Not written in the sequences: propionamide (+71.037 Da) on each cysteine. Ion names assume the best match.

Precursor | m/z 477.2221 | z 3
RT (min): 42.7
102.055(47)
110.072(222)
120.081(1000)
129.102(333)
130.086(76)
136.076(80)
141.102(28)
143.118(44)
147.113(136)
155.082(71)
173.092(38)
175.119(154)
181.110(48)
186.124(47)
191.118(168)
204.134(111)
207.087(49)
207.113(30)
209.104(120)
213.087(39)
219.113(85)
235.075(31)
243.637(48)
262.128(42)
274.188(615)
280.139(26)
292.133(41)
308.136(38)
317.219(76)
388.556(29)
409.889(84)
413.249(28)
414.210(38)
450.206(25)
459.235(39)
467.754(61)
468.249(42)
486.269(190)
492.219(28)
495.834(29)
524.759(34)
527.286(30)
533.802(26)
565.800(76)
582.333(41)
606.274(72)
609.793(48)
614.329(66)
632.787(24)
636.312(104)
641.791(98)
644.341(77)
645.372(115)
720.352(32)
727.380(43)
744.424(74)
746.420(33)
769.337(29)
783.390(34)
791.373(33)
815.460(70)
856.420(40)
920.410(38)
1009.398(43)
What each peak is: 175.12 is y1 +R; 274.19 is y2 +V; 486.27 is y4 +PD; 243.64 is y4(2+); 644.34 is y6 +GT; 791.37 is y7 +M(+15.99); 920.41 is y8 +E; 524.76 is y9(2+) +K; 606.27 is y10(2+) +M(+31.99); 641.79 is y11(2+) +A; 219.11 is b2 +FA; 856.42 is y8-CH4SO; 609.79 is y11-CH4SO(2+); 632.79 is y11-H2O(2+); 191.12 is a2; 213.09 is int(PD); 235.08 is int(AM(+31.99)); 292.13 is int(M(+31.99)K); 102.06 is E immonium; 120.08 is F immonium
Proposed peptide: FAM(+31.99)KEM(+15.99)GTPDVR
Est. probability: 0.90
Also possible: none in contention
Elemental formula: C59H96N16O21S2
Calculated mass: 1428.6377 Da
Cleavages seen: 9 of 11
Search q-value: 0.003
Residues the ladder does not order: G7-T8, P9-D10

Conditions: The sample analysed here came from Homo sapiens. Experimental condition: material: anti-Flag immunoprecipitate from whole-cell lysate; extract: Flag affinity pull-down, SDS-PAGE gel bands. The digestion used trypsin. Instrument = Q Exactive HF; fragmentation = HCD.